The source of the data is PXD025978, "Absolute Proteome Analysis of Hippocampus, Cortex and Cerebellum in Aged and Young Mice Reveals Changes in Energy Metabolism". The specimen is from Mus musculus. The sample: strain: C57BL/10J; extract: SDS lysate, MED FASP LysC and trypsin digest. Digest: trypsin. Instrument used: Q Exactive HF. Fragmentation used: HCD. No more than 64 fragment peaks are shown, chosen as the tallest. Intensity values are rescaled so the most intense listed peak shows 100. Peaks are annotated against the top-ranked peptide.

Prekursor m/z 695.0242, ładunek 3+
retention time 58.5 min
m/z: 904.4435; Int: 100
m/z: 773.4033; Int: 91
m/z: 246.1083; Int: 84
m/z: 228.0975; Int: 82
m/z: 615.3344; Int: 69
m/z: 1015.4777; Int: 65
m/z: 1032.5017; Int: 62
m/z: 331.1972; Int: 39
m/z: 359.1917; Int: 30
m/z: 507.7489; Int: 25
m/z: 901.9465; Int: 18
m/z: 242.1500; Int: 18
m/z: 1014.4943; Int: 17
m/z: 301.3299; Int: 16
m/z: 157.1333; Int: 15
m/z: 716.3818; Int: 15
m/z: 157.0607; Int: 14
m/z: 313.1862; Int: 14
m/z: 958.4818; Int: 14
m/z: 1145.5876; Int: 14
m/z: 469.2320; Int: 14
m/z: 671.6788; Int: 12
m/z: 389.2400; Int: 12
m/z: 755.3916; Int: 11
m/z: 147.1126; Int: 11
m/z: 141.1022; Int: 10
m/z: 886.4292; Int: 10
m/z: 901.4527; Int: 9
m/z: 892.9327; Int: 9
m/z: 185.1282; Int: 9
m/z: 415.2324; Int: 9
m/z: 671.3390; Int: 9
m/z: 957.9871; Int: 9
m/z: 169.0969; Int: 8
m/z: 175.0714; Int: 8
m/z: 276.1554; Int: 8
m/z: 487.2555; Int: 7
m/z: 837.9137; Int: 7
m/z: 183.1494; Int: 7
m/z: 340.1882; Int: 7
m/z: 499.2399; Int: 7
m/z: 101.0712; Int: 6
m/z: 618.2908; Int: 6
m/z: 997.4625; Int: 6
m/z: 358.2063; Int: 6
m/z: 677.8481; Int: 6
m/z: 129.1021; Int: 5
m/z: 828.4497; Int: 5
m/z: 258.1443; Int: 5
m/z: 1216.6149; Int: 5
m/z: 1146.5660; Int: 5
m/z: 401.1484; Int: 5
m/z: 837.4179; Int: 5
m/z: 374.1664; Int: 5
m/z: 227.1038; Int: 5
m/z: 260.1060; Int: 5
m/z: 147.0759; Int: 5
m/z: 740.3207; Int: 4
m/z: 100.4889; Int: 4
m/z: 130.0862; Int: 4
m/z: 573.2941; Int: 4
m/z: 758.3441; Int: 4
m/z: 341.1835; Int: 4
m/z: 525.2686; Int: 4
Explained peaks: 147.1126 y(1) +K | 358.2063 y(4) +PGG | 415.2324 y(5) +G | 828.4497 y(9) | 837.4179 y(15)^2 | 901.4527 y(16)^2 +Q | 957.9871 y(17)^2 +I | 169.0969 b(2) +AP | 129.1021 y(1)-18 | 130.0862 y(1)-17 | 341.1835 y(4)-17 | 892.9327 y(16)-17^2 | 740.3207 b(6)-17 | 141.1022 a(2) | 101.0712 immonium Q | 837.9137 y(15)^2 M+1 | 901.9465 y(16)^2 M+1 | 958.4818 y(17)^2 M+1
Assignment: APIQW(+31.99)EERNVTAIQGPGGK 0.35 / other 0.65